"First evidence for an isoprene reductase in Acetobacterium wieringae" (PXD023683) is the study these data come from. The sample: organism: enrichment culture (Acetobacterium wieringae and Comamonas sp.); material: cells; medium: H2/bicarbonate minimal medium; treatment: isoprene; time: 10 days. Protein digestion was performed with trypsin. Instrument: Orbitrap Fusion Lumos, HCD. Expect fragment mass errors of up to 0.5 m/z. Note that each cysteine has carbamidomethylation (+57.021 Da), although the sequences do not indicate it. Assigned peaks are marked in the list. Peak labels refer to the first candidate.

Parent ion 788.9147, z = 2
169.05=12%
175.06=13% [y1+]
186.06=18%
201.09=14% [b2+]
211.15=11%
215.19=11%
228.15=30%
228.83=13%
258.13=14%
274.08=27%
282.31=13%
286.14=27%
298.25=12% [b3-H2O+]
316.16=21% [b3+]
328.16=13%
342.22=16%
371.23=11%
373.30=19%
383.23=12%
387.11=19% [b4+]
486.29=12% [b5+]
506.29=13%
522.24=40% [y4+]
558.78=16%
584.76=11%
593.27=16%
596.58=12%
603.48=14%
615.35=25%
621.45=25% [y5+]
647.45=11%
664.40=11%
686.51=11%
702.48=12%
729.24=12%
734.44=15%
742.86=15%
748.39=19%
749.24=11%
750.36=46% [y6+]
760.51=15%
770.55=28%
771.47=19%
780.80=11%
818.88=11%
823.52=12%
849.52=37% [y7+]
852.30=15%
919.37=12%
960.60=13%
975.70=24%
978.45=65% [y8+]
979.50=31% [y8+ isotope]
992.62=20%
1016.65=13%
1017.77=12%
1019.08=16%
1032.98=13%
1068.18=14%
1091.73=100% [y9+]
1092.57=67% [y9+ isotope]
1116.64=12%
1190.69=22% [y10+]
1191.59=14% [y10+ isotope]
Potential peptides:
#1 ISDAVLEVEVPSYR, probability 99%
Modified residues: none
Elemental formula: C70H113N17O24
Mass error: +0.3 ppm
Bond coverage: 10 of 13
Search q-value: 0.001
Residues the ladder does not order: I1-S2, P11-Y13